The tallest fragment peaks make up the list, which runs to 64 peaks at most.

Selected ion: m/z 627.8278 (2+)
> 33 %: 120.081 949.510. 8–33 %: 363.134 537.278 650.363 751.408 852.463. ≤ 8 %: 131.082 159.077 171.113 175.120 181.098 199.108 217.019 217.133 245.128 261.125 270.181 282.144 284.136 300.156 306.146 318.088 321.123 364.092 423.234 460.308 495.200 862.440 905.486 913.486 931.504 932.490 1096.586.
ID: SAFPTTINFTR
Conf.: 99%
Mods: none; Elemental formula: C57H87N15O17; Precursor error: +0.5 ppm; Matched intensity: 88%; Bond coverage: 8 of 10; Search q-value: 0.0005; Taxon: Homo sapiens; Neutral mass: 1253.641 Da
Matched peaks:
m/z 949.510: y8
m/z 120.081: imm. F
m/z 852.463: y7
m/z 751.408: y6
m/z 537.278: y4
m/z 650.363: y5
m/z 159.077: b2
m/z 1096.586: y9
m/z 171.113: internal PT-CO
m/z 199.108: internal PT
m/z 131.082: a2
m/z 175.120: y1
m/z 217.133: internal FP-CO
m/z 306.146: b3
m/z 932.490: y8-NH3
m/z 245.128: internal FP
m/z 282.144: internal PTT-H2O
m/z 931.504: y8-H2O
m/z 423.234: y3
m/z 181.098: internal PT-H2O
m/z 300.156: internal PTT

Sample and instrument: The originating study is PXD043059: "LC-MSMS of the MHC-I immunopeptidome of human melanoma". Source species: Homo sapiens. Sample details: extract: MHC class I immunoprecipitated peptides. No protease step here; the peptides were measured undigested. Tandem mass spectra were obtained on orbitrap.